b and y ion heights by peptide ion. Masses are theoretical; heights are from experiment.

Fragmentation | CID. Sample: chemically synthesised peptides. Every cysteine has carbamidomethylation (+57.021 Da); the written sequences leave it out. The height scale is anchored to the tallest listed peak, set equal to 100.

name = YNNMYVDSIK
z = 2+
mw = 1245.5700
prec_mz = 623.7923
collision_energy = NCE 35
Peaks
260.197:3.00 y2+
278.114:34.01 b2+
347.229:12.00 y3+
392.156:18.01 b3+
462.256:30.00 y4+
485.239:3.00 y8++
523.197:18.01 b4+
542.261:4.00 y9++
561.324:37.01 y5+
686.260:8.00 b5+
724.388:100.00 y6+
785.329:7.00 b6+
855.428:39.99 y7+
900.356:6.00 b7+
969.471:91.02 y8+
1083.514:14.00 y9+
1100.472:3.00 b9+

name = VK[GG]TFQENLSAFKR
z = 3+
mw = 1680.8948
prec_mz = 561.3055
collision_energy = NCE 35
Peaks
175.119:4.00 y1+
225.645:2.00 y3++
261.163:5.00 y4++
295.668:2.00 b4++
303.214:4.00 y2+
304.679:11.00 y5++
342.214:15.00 b2+
359.698:2.00 b5++
361.221:7.00 y6++
418.243:18.01 y7++
424.219:4.00 b6++
443.261:8.00 b3+
450.282:14.00 y3+
481.241:12.00 b7++
482.764:8.00 y8++
521.319:24.00 y4+
537.783:22.00 b8++
546.793:18.01 y9++
581.299:3.00 b9++
590.330:7.00 b4+
608.352:64.99 y5+
616.817:2.00 b10++
620.328:16.00 y10++
670.852:100.00 y11++
690.351:4.00 b11++
718.388:11.00 b5+
721.436:14.00 y6+
754.399:4.00 b12++
791.920:25.00 y12++
835.478:7.00 y7+
847.431:8.00 b6+
961.474:9.00 b7+
964.521:4.00 y8+
1074.558:2.00 b8+
1092.580:2.00 y9+

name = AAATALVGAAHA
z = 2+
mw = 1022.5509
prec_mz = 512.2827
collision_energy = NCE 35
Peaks
214.119:4.00 b3+
227.114:7.00 y2+
298.151:13.00 y3+
315.166:10.00 b4+
369.188:42.99 y4+
386.203:23.00 b5+
405.727:3.00 y9++
426.210:100.00 y5+
441.246:12.00 y10++
467.759:93.99 b11++
476.764:4.00 y11++
499.287:34.01 b6+
525.278:43.99 y6+
598.356:68.99 b7+
638.362:68.99 y7+
655.377:32.01 b8+
709.399:41.99 y8+
726.414:11.00 b9+
797.452:10.00 b10+
810.447:13.00 y9+
881.484:11.00 y10+

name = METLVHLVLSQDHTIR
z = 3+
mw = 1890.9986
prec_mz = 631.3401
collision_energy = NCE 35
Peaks
261.090:10.00 b2+
263.658:3.00 y4++
356.178:2.00 b6++
362.138:7.00 b3+
385.201:2.00 y6++
389.251:3.00 y3+
412.720:1.00 b7++
428.717:5.00 y7++
462.255:2.00 b8++
475.222:3.00 b4+
485.259:7.00 y8++
518.797:5.00 b9++
526.310:9.00 y4+
534.793:6.00 y9++
562.313:2.00 b10++
574.291:3.00 b5+
591.336:11.00 y10++
641.337:4.00 y5+
659.865:39.99 y11++
709.399:42.99 y12++
711.349:4.00 b6+
752.385:2.00 b13++
765.941:20.00 y13++
769.395:4.00 y6+
802.909:2.00 b14++
816.465:100.00 y14++
824.433:5.00 b7+
856.427:7.00 y7+
859.451:2.00 b15++
880.986:34.01 y15++
923.502:5.00 b8+
969.511:6.00 y8+
1036.586:2.00 b9+
1068.580:4.00 y9+

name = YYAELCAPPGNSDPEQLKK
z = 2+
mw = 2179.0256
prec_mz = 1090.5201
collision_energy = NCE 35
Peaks
327.134:1.00 b2+
516.350:2.00 y4+
527.214:2.00 b4+
558.288:2.00 y10++
640.298:2.00 b5+
655.341:4.00 y12++
742.446:62.01 y6+
770.875:1.00 y14++
800.328:4.00 b6+
827.417:5.00 y15++
857.473:2.00 y7+
871.365:15.00 b7+
891.938:3.00 y16++
927.457:7.00 y17++
944.505:5.00 y8+
968.418:3.00 b8+
1008.988:2.00 y18++
1017.467:1.00 b18++
1058.548:17.00 y9+
1115.569:8.00 y10+
1122.492:2.00 b10+
1212.622:11.00 y11+
1236.535:3.00 b11+
1309.675:100.00 y12+
1323.567:2.00 b12+
1380.712:18.99 y13+
1438.594:27.00 b13+
1540.742:10.00 y14+
1653.827:3.00 y15+
1664.690:1.00 b15+
1792.748:2.00 b16+
1905.832:1.00 b17+